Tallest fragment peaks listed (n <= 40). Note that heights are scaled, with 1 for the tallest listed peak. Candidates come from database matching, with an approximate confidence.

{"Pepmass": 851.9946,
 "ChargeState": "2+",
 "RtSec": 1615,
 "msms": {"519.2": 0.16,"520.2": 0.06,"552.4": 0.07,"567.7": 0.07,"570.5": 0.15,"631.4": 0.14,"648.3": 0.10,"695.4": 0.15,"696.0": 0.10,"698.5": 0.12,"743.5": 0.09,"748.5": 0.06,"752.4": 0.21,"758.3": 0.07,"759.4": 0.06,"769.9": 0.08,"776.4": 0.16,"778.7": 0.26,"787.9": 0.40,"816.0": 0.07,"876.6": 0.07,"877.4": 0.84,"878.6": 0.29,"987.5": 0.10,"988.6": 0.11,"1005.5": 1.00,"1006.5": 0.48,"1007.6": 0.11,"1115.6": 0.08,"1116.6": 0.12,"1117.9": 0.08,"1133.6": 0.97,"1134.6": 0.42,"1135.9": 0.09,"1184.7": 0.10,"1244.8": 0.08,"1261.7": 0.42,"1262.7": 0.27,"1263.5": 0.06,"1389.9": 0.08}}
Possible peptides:
1. SLLKKKKTQEQSRE | 0.99
Chemical formula: C72H131N23O24; Calculated mass: 1701.9737 Da; Error: +0.5 ppm; Intensity explained: 81%; Bonds covered: 9 of 13; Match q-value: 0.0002; Taxon: Schizosaccharomyces pombe; Neutral mass: 1701.975 Da; Residues whose order the peaks leave open: S1-L3, Q11-R13
Identified fragments: 519.2 y4, 648.3 y5, 776.4 y6, 877.4 y7, 1005.5 y8, 1133.6 y9, 1261.7 y10, 631.4 y10 2+, 1389.9 y11, 695.4 y11 2+, 570.5 b5, 698.5 b6, 1184.7 b10, 778.7 b13 2+, 758.3 y6-H2O, 987.5 y8-H2O, 988.6 y8-NH3, 1115.6 y9-H2O, 1116.6 y9-NH3, 1244.8 y10-NH3, 552.4 b5-H2O, 520.2 y4 isotope, 878.6 y7 isotope, 1006.5 y8 isotope, 1134.6 y9 isotope, 1262.7 y10 isotope

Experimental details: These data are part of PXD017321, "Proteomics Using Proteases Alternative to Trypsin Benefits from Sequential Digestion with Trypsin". This sample is of Schizosaccharomyces pombe OY26 origin. Recorded for this sample: strain: oy26; material: whole cell lysate; extract: in-gel digest with GluC. Enzyme: Glu-C. The peptide ions were fragmented by CID; the mass spectrometer was LTQ Orbitrap Elite. The fragment scans are low resolution (about ±0.5 m/z).